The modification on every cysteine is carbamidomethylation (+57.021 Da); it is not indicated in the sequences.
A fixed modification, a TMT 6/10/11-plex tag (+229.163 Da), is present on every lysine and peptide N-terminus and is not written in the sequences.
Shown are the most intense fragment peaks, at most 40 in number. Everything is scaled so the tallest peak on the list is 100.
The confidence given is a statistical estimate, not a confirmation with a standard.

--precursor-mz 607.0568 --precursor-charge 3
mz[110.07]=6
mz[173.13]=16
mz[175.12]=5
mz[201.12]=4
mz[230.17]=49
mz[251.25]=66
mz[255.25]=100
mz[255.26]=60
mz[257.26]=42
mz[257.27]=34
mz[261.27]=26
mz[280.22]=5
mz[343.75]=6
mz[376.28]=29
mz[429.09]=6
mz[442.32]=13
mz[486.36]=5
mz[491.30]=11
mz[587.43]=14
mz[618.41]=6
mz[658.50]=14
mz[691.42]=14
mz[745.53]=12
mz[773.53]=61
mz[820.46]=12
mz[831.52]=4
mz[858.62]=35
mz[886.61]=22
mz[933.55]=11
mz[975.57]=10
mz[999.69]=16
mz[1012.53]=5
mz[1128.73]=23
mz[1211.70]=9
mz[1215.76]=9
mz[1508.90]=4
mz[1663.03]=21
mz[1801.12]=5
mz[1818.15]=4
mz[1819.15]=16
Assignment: KVSILESLDK
Certainty: confident
Precursor mass error: +2.8 ppm
Measured neutral mass: 1818.149 Da
Residues whose order the peaks leave open: none
Peak annotations: {"intact tag": 230.17, "b2++": 343.75, "y1+": 376.28, "y2+": 491.30, "b1+": 587.43, "a2+": 658.50, "y4+": 691.42, "a3+": 745.53, "b3+": 773.53, "y5+": 820.46, "a4+": 858.62, "b4+": 886.61, "y6+": 933.55, "b5+": 999.69, "b6+": 1128.73, "b7+": 1215.76, "precursor+": 1819.15}

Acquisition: The specimen is from Cyprinodon variegatus. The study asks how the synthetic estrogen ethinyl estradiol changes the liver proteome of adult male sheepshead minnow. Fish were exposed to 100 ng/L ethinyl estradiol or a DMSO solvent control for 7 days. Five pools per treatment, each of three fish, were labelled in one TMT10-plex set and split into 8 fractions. Conditions of this sample: run type: fraction series; material: liver; sex: male; TMT mix: 5 ethinyl estradiol 100 ng/L pools and 5 solvent control (DMSO) pools; time: 7 days exposure. The protein sample was treated with trypsin for digestion. Data were collected on LTQ Orbitrap Elite.